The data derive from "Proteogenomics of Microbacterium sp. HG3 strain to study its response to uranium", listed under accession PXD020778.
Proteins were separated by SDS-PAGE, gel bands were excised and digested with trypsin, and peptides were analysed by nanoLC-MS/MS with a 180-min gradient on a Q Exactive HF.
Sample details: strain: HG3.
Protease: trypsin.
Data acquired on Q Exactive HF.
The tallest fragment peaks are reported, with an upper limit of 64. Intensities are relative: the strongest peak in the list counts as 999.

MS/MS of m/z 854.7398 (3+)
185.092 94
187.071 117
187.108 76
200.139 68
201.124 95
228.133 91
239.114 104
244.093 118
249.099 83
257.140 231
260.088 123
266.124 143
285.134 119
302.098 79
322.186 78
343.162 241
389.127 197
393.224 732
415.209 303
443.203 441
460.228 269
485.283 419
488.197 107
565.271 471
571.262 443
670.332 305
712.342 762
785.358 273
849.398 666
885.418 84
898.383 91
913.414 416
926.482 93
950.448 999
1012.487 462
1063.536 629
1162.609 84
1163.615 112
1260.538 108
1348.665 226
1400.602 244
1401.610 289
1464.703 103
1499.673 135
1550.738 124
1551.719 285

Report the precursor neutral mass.
Neutral mass = 3 × (m/z − 1.00728) = 2561.198 Da.

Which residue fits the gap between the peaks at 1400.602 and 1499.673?
Gap 99.071: valine (V), residue mass 99.068.

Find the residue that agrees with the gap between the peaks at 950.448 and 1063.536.
Observed difference: 113.088. Matching residue: leucine or isoleucine (L/I). Residue mass: 113.084.

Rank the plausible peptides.
SAFHQVDGAVSDGEVITHFGDAFR
Conf.: 99%
Next best: none

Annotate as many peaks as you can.
322.19 y2; 393.22 y3; 565.27 y5; 712.34 y6; 849.40 y7; 950.45 y8; 1063.54 y9; 1162.61 y10; 1348.67 y12; 1550.74 y14; 443.20 b4; 571.26 b5; 670.33 b6; 785.36 b7; 913.41 b9; 1012.49 b10; 1400.60 b14; 1499.67 b15; 415.21 a4; 885.42 a9; 187.07 internal GE; 187.11 internal VS; 200.14 internal QV-CO; 228.13 internal QV; 239.11 internal TH; 244.09 internal DGA; 257.14 internal FH-CO; 260.09 internal SDG; 266.12 internal HQ; 285.13 internal FH; 302.10 internal DGE; 343.16 internal QVD; 389.13 internal SDGE; 1163.62 y10 13C; 1401.61 b14 13C

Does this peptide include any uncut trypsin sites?
None were missed.